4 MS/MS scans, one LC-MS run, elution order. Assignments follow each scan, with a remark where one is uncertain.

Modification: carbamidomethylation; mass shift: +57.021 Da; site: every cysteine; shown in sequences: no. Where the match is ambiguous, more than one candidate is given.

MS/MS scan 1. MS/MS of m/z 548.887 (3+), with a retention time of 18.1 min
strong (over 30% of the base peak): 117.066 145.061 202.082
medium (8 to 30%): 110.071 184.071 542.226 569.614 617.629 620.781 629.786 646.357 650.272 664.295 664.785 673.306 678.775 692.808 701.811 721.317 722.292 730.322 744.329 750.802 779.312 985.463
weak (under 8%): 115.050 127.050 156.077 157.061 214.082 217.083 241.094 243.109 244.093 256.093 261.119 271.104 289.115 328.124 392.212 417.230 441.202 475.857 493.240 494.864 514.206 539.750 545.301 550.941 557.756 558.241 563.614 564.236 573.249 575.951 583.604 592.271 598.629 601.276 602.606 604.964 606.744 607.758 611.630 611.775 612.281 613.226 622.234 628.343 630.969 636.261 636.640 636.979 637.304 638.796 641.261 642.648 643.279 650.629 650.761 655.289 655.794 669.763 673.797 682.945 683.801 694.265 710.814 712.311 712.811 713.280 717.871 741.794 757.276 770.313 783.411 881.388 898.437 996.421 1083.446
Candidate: SGGSGSESDHTT(ph)RSSL
Estimated confidence: 60%
Other contenders: SGGSGSESDHTTRS(ph)SL 20%; SGGSGSESDHTTRSS(ph)L 15%
Protein's organism: Homo sapiens
Peak identities (first sequence): immonium H at 110.07; internal-GG at 115.05; a2 at 117.07; b2-H2O at 127.05; b2 at 145.06; b3-H2O at 184.07; b3 at 202.08; internal-SE at 217.08; a4 at 261.12; b4-H2O at 271.10; b4 at 289.12; b5-H2O at 328.12; y7-H3PO4++ at 392.21; y7++ at 441.20; y9-H3PO4++ at 493.24; y9++ at 542.23; y5-H3PO4 at 545.30; y10-H3PO4++ at 557.76; y11-H3PO4++ at 601.28; y10++ at 606.74; y12-H3PO4++ at 629.79; y11-H2O++ at 641.26; y5 at 643.28; y6-H3PO4 at 646.36; y13-H3PO4++ at 673.31; y12++ at 678.78; y14-H3PO4++ at 701.81; y13-H2O++ at 713.28; y13++ at 722.29; y15-H3PO4++ at 730.32; y14-H2O++ at 741.79; y6 at 744.33; y14++ at 750.80; b15++ at 757.28; y15-H2O++ at 770.31; y15++ at 779.31; y7-H3PO4 at 783.41; y7 at 881.39; y8-H3PO4 at 898.44; y9-H3PO4 at 985.46; y8 at 996.42; y9 at 1083.45

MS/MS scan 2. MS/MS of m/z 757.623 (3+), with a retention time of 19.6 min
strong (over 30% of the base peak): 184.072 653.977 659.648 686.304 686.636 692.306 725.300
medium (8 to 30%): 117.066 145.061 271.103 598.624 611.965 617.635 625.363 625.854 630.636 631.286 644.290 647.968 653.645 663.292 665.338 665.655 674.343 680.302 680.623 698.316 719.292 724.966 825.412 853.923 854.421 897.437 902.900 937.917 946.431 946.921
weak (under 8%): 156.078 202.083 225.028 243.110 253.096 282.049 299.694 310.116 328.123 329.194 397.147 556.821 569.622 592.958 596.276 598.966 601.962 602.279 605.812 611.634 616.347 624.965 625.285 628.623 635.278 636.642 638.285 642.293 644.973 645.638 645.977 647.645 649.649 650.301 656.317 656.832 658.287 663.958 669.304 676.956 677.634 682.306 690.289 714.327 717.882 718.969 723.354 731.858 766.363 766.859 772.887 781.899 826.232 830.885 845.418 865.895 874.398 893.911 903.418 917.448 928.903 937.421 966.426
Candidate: S(ph)GGSGSES(ph)DHTTRSS(ph)LRGPR
Estimated confidence: 25%
Other contenders: S(ph)GGSGSES(ph)DHTTRS(ph)SLRGPR 15%; S(ph)GGSGSES(ph)DHT(ph)TRSSLRGPR 15%; S(ph)GGSGSES(ph)DHTT(ph)RSSLRGPR 15%
Peak identities (first sequence): b3-H3PO4 at 184.07; b2 at 225.03; b4-H3PO4 at 271.10; b3 at 282.05; y5++ at 299.69; b5-H3PO4 at 328.12; y3 at 329.19; y10-H3PO4++ at 556.82; y10++ at 605.81; y11-H3PO4++ at 625.36; y11-H2O++ at 665.34; y11++ at 674.34; y12-NH3++ at 723.35; prec-H3PO4+++ at 724.97; prec-H3PO4+++ 13C at 725.30; y12++ at 731.86; y13-H3PO4++ at 766.36; y13-H3PO4++ 13C at 766.86; b9-H3PO4 at 826.23; y14-H3PO4++ at 830.89; y15-H3PO4++ at 874.40; y16-H3PO4++ at 902.90; y17-H3PO4++ at 946.43

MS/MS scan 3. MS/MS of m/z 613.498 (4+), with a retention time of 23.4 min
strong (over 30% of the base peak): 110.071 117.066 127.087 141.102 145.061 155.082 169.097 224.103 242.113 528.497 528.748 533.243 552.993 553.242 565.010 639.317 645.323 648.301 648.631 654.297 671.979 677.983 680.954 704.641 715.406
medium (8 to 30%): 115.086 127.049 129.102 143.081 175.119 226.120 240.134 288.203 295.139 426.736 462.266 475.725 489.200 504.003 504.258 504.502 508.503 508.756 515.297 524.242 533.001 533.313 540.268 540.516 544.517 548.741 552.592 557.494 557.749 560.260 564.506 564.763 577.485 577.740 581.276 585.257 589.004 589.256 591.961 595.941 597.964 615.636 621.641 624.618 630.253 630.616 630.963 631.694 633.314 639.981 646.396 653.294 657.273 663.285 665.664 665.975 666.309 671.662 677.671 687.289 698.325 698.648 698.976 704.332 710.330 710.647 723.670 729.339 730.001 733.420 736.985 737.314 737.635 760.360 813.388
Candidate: SGPAAS(ph)EHS(ph)HRSHHS(ph)LASSLR
Estimated confidence: 30%
Other contenders: SGPAASEHS(ph)HRS(ph)HHS(ph)LASSLR 25%; SGPAAS(ph)EHSHRS(ph)HHS(ph)LASSLR 15%
Peak identities (first sequence): immonium H at 110.07; a2 at 117.07; b2-H2O at 127.05; b2 at 145.06; y1 at 175.12; b3-H2O at 224.10; b3 at 242.11; y2 at 288.20; b4-H2O at 295.14; y8-H3PO4++ at 426.74; y4 at 462.27; y8++ at 475.73; y5-H2O at 515.30; y19++++ at 577.49; y19++++ 13C at 577.74; prec-H3PO4++++ at 589.00; prec-H3PO4++++ 13C at 589.26; y7-H3PO4 at 715.41; y7 at 813.39

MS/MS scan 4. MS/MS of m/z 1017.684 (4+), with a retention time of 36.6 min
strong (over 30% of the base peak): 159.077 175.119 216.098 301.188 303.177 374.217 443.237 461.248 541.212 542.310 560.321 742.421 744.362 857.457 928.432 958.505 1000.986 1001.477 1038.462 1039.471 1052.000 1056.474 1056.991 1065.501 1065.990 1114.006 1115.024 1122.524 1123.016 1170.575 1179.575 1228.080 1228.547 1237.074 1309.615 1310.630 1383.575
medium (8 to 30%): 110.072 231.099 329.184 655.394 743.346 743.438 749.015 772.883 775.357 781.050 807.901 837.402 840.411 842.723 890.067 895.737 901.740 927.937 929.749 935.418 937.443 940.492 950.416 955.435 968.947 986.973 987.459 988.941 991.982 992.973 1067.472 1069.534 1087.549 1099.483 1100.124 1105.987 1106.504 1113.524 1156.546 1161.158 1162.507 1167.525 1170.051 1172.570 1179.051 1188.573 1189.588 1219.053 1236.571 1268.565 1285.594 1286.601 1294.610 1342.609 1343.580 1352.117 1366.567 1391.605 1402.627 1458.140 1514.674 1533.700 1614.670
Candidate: TGGIGDSRPPSFHPHAGGGS(ph)QENLDNDTETDSLVS(ph)AQR selected as M+1
Estimated confidence: 75%
Other contenders: TGGIGDSRPPSFHPHAGGGSQENLDNDT(ph)ETDSLVS(ph)AQR selected as M+1 15%
Protein's organism: Homo sapiens
Peak identities (first sequence): immonium H at 110.07; b2 at 159.08; y1 at 175.12; b3 at 216.10; a4 at 301.19; y2 at 303.18; b4 at 329.18; y3 at 374.22; y4-H3PO4 at 443.24; y4 at 541.21; y5-H3PO4 at 542.31; y6-H3PO4 at 655.39; y7-H3PO4 at 742.42; b8 at 744.36; b16++ at 807.90; y7 at 840.41; y8-H3PO4 at 857.46; b20-H3PO4++ at 927.94; b20-H3PO4++ 13C at 928.43; y8 at 955.44; y9-H3PO4 at 958.51; b21-H3PO4++ at 991.98; y9-H2O at 1038.46; y9-H2O 13C at 1039.47; y9 at 1056.47; y10-H3PO4 at 1087.55; b23-H3PO4++ at 1113.52; b23++ at 1162.51; y10-H2O at 1167.53; b24-H3PO4++ at 1170.05; b12 at 1172.57; y11-H3PO4 at 1188.57; b24++ at 1219.05; y11-H2O at 1268.57; b13 at 1309.62; y12-H2O at 1383.58

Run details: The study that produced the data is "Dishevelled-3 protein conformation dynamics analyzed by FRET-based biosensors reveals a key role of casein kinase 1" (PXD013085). This sample is of Homo sapiens origin. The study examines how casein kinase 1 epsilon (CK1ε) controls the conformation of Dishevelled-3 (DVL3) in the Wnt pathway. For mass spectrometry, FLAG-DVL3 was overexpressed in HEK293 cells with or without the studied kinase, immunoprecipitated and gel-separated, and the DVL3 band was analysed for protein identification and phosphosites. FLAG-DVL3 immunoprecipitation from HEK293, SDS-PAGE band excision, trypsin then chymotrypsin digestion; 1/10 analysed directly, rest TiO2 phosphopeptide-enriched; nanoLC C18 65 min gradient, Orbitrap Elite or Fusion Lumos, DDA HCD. Recorded for this sample: strain: HEK293; material: immunoprecipitated FLAG-DVL3 gel band from cells; genotype: FLAG-DVL3 overexpression; extract: TiO2 phosphopeptide enrichment; method: nanoLC-MS/MS DDA HCD, 65 min gradient. Protein cleavage by trypsin. The fragmentation method was HCD.